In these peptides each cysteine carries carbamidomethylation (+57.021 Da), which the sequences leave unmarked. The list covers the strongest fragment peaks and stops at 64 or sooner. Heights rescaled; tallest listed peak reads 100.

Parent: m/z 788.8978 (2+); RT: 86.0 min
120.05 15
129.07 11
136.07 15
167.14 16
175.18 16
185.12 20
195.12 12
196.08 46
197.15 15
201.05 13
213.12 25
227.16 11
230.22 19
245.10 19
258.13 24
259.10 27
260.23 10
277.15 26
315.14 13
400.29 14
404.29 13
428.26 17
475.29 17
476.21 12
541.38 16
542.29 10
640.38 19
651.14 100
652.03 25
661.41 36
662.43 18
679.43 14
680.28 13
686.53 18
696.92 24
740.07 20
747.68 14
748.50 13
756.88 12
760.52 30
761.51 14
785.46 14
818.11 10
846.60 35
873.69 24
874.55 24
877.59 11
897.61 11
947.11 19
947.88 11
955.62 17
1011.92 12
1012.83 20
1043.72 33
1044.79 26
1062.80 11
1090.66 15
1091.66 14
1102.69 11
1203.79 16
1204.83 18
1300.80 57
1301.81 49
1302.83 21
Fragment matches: 260.23 is y2+, 404.29 is y4+, 475.29 is y5+, 661.41 is y6+, 760.52 is y7+, 873.69 is y8+, 1043.72 is y10+, 1203.79 is y11+, 1300.80 is y12+, 651.14 is y12++, 277.15 is b2+, 1102.69 is b9+, 259.10 is b2-H2O+, 662.43 is y6+ M+1, 761.51 is y7+ M+1, 1044.79 is y10+ M+1, 1301.81 is y12+ M+1
Peptide: EM[Oxidation]PCGLLVWASGIK
Estimated confidence: 99%
Molecular formula: C70H113N17O20S2; Calculated mass: 1575.7789 Da; Intensity explained: 39%; Bond coverage: 9 of 13; Protein match: NADH:ubiquinone reductase (non-electrogenic) (NDH2-I, A0A125YSM7); Residues: 365-378

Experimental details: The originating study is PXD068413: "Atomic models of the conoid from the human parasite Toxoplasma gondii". Origin (species): Toxoplasma gondii. Digested with trypsin. Mass spectrometer used: Orbitrap Eclipse. Fragment tolerance: 0.5 m/z.